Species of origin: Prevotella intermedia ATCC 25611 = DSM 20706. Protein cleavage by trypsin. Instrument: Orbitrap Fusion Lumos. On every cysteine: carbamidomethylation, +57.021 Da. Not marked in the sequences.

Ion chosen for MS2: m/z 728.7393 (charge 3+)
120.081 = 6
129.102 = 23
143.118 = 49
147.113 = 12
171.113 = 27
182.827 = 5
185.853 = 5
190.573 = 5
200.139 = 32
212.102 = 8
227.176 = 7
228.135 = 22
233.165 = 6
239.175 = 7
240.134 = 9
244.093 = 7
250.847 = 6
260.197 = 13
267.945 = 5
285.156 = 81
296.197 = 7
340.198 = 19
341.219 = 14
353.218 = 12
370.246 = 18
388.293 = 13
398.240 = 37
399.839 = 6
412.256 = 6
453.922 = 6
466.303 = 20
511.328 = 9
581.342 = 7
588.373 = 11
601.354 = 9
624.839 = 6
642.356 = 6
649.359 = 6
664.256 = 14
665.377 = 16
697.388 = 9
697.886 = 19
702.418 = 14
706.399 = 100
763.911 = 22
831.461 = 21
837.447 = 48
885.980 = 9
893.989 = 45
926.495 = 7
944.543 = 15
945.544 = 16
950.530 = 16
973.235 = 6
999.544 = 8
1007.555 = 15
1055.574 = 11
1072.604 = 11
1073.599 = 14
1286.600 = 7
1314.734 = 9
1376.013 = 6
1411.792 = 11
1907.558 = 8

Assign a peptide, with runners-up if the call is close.
GLNLIFDPNKQLENAEKLK - 99%

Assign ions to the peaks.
{"imm F": 120.081, "y(1)-18": 129.102, "a(2)": 143.118, "y(1)": 147.113, "b(2)": 171.113, "LN-28 internal": 200.139, "PN internal": 212.102, "LI internal": 227.176, "LN internal": 228.135, "EN internal": 244.093, "y(2)": 260.197, "b(3)": 285.156, "PNK internal": 340.198, "LNL internal": 341.219, "a(4)": 370.246, "y(3)": 388.293, "b(4)": 398.240, "b(5)": 511.328, "PNKQL internal": 581.342, "y(5)": 588.373, "y(11)-17^2+": 649.359, "y(12)-18^2+": 697.388, "y(12)-17^2+": 697.886, "y(6)": 702.418, "y(12)^2+": 706.399, "y(13)^2+": 763.911, "y(7)": 831.461, "y(14)^2+": 837.447, "y(15)^2+": 893.989, "y(8)": 944.543, "y(8) M+1": 945.544, "y(16)^2+": 950.530, "y(17)^2+": 1007.555, "y(9)-17": 1055.574, "y(9)": 1072.604, "y(9) M+1": 1073.599, "y(11)": 1314.734, "y(12)": 1411.792}

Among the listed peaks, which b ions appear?
b2, b3, b4 and b5.

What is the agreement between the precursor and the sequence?
The error is +0.5 ppm relative to the theoretical m/z of 728.7389.

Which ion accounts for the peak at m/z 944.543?
The signal at m/z 944.543 is annotated y(8): the last 8 residues (LENAEKLK), charge 1+.